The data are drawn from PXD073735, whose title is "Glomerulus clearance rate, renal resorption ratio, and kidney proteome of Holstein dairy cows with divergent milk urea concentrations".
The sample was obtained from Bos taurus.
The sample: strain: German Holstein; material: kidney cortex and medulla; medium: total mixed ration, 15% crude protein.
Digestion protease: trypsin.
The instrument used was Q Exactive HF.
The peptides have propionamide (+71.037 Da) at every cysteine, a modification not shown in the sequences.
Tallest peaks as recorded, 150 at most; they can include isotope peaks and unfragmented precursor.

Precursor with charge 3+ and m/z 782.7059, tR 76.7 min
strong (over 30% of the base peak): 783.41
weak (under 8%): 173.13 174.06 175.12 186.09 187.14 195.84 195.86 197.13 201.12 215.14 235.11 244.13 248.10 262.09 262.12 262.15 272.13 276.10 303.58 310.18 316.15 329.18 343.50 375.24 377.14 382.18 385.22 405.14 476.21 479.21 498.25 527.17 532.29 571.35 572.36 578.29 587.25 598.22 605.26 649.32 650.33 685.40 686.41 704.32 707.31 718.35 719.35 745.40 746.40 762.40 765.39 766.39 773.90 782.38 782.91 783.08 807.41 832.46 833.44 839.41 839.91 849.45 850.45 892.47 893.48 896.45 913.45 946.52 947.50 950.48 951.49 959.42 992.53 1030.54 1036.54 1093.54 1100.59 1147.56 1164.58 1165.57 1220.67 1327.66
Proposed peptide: GW(diox)EVTVSDLYAM(ox)NFNPVISR - 0.90
PTMs: dioxidation on W2 and oxidation on M12
Molecular formula: C104H156N26O34S
Error: -1.7 ppm
Intensity explained: 23%
Cleavages seen: 14 of 19
Protein match: NAD(P)H dehydrogenase [quinone] 1 (NQO1, A0AAA9TJ11)
Observed mass: 2345.096 Da
Assignments: [(175.12, "y1+ +R"), (262.15, "y2+ +S"), (375.24, "y3+ +I"), (571.35, "y5+ +PV"), (685.40, "y6+ +N"), (832.46, "y7+ +F"), (946.52, "y8+ +N"), (1093.54, "y9+ +M(ox)"), (1164.58, "y10+ +A"), (1327.66, "y11+ +Y"), (276.10, "b2+ +GW(diox)"), (405.14, "b3+ +E"), (605.26, "b5+ +VT"), (704.32, "b6+ +V"), (1100.59, "y10-CH4SO+"), (1147.56, "y10-NH3+"), (913.45, "y16-NH3++"), (587.25, "b5-H2O+"), (248.10, "a2+"), (377.14, "a3+"), (173.13, "internal VT-CO"), (197.13, "internal PV"), (201.12, "internal VT"), (235.11, "internal YA"), (262.09, "internal M(ox)N"), (316.15, "internal SDL"), (479.21, "internal SDLY"), (572.36, "y5+ isotope"), (1165.57, "y10+ isotope")]